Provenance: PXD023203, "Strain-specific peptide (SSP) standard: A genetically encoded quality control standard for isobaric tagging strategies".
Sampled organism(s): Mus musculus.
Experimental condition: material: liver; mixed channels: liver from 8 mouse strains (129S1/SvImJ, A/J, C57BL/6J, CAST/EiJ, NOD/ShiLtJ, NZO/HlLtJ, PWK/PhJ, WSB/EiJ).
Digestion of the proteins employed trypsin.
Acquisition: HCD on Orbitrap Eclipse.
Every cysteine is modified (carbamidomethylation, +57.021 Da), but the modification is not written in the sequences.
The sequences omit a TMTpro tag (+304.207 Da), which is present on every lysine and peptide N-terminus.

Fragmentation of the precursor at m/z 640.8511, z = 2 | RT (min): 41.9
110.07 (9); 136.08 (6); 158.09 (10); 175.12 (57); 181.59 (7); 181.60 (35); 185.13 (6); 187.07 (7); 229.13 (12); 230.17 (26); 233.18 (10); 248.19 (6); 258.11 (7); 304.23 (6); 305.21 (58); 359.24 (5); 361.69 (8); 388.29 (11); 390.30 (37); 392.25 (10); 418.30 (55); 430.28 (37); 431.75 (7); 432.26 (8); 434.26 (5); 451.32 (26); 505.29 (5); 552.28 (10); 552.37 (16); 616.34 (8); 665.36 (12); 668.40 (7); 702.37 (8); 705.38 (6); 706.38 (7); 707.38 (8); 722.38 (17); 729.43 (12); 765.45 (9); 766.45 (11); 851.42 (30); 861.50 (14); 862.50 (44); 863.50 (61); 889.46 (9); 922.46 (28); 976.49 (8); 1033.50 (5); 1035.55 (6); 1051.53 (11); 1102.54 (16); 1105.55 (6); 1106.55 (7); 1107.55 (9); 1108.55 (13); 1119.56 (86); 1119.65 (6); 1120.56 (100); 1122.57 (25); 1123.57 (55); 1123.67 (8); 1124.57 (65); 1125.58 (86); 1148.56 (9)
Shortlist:
* SCLGEALAR - 98%
Molecular formula: C47[13C]7H94N14[15N]2O17S
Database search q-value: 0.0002
Neutral mass: 1279.688 Da
Labelled peaks: y1-NH3+ = 158.09 | y1+ = 175.12 | y2-NH3+ = 229.13 | int(GEA) = 258.11 | cleaved tag = 305.21 | y3+ = 359.24 | b1+ = 392.25 | y4+ = 430.28 | b2+ = 552.28 | y6+ = 616.34 | b3+ = 665.36 | b4+ = 722.38 | y7+ = 729.43 | b5+ = 851.42 | y8+ = 889.46 | b6+ = 922.46 | b7+ = 1035.55